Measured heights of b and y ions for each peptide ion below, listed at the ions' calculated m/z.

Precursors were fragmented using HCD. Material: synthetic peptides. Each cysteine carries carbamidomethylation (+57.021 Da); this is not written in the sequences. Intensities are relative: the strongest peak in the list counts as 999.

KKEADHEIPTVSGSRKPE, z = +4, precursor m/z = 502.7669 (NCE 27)
{129.102, 250} = b2++
{148.060, 107} = y1
{245.113, 36} = y2
{353.193, 107} = y10+++
{355.185, 107} = b6++
{380.701, 36} = y7++
{419.706, 285} = b7++
{476.248, 464} = b8++
{479.588, 143} = y13+++
{480.759, 71} = y9++
{529.285, 999} = y10++
{575.299, 71} = b10++
{584.623, 107} = y16+++
{585.828, 178} = y11++
{627.322, 285} = y17+++
{650.349, 107} = y12++
{673.363, 36} = y6
{760.395, 107} = y7

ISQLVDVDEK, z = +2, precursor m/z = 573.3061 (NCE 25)
{147.113, 50} = y1
{201.123, 330} = b2
{276.155, 190} = y2
{329.182, 390} = b3
{352.677, 50} = y6++
{391.182, 160} = y3
{442.266, 230} = b4
{473.248, 360} = y8++
{490.251, 170} = y4
{516.764, 220} = y9++
{541.334, 100} = b5
{605.278, 639} = y5
{656.361, 40} = b6
{704.346, 999} = y6
{755.430, 20} = b7
{817.430, 969} = y7
{870.457, 30} = b8
{945.489, 430} = y8
{1032.521, 749} = y9

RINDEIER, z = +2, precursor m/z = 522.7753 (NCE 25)
{175.119, 509} = y1
{304.162, 30} = y2
{384.235, 20} = b3
{417.246, 200} = y3
{499.262, 989} = b4
{546.288, 999} = y4
{628.305, 200} = b5
{661.315, 20} = y5
{741.389, 110} = b6
{775.358, 30} = y6
{870.432, 380} = b7
{888.442, 100} = y7

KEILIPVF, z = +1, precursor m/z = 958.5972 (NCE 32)
{258.145, 360} = b2
{362.207, 290} = y3
{371.229, 659} = b3
{475.292, 60} = y4
{484.313, 899} = b4
{597.397, 999} = b5

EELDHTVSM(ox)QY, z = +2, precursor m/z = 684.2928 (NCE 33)
{182.081, 946} = y1
{259.092, 666} = b2
{310.140, 596} = y2
{456.209, 88} = b8++
{457.175, 210} = y3
{529.727, 70} = b9++
{624.262, 648} = b5
{643.276, 158} = y5
{725.310, 999} = b6
{744.323, 53} = y6
{824.378, 946} = b7
{881.382, 53} = y7
{911.411, 824} = b8
{996.409, 70} = y8
{1058.446, 403} = b9
{1109.493, 53} = y9
{1186.505, 158} = b10

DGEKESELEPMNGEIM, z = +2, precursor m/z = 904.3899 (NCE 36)
{150.058, 440} = y1
{173.056, 40} = b2
{263.142, 619} = y2
{302.098, 260} = b3
{430.193, 290} = b4
{509.222, 50} = b9++
{557.749, 90} = b10++
{559.236, 500} = b5
{646.268, 230} = b6
{708.801, 230} = b13++
{775.310, 360} = b7
{791.343, 599} = y7
{888.395, 400} = b8
{1017.437, 999} = b9
{1245.530, 110} = b11
{1545.637, 60} = b14

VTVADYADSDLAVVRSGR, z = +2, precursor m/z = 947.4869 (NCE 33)
{175.119, 160} = y1
{201.123, 190} = b2
{300.192, 50} = b3
{319.172, 130} = y3
{371.229, 50} = b4
{486.256, 80} = b5
{530.299, 769} = y10++
{574.342, 60} = y5
{587.812, 60} = y11++
{673.410, 50} = y6
{704.863, 999} = y13++
{762.376, 50} = y14++
{797.895, 140} = y15++
{835.383, 60} = b8
{847.429, 180} = y16++
{857.532, 360} = y8
{897.953, 90} = y17++
{1037.442, 80} = b10
{1059.591, 190} = y10
{1174.617, 80} = y11
{1245.655, 60} = y12
{1408.718, 40} = y13
{1594.782, 40} = y15

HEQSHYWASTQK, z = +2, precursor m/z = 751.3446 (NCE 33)
{147.113, 230} = y1
{267.109, 999} = b2
{275.171, 140} = y2
{376.219, 260} = y3
{395.167, 110} = b3
{463.251, 370} = y4
{482.199, 120} = b4
{484.704, 120} = b7++
{520.223, 529} = b8++
{534.288, 280} = y5
{563.739, 80} = b9++
{619.258, 320} = b5
{678.292, 110} = b11++
{720.367, 390} = y6
{782.322, 549} = b6
{883.431, 310} = y7
{968.401, 250} = b7
{1020.490, 130} = y8
{1039.438, 260} = b8
{1107.522, 330} = y9
{1235.580, 370} = y10

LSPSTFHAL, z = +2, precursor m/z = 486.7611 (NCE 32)
{132.102, 70} = y1
{201.123, 280} = b2
{203.139, 110} = y2
{340.198, 320} = y3
{386.703, 999} = y7++
{421.214, 20} = b8++
{430.219, 60} = y8++
{487.266, 110} = y4
{588.314, 220} = y5
{675.346, 599} = y6
{772.399, 430} = y7
{859.431, 90} = y8

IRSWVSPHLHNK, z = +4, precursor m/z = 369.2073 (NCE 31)
{135.600, 10} = b2++
{147.113, 320} = y1
{256.153, 20} = y4++
{261.156, 440} = y2
{270.192, 260} = b2
{272.156, 80} = b4++
{278.152, 40} = y7+++
{311.175, 30} = y8+++
{324.682, 999} = y5++
{357.224, 330} = b3
{373.209, 889} = y6++
{398.215, 440} = y3
{416.725, 400} = y7++
{443.239, 10} = b11+++
{454.246, 140} = y11+++
{466.259, 70} = y8++
{482.262, 50} = b8++
{511.299, 410} = y4
{543.304, 999} = b4
{642.372, 150} = b5
{648.358, 310} = y5
{729.404, 20} = b6
{745.410, 230} = y6
{832.442, 40} = y7
{963.516, 30} = b8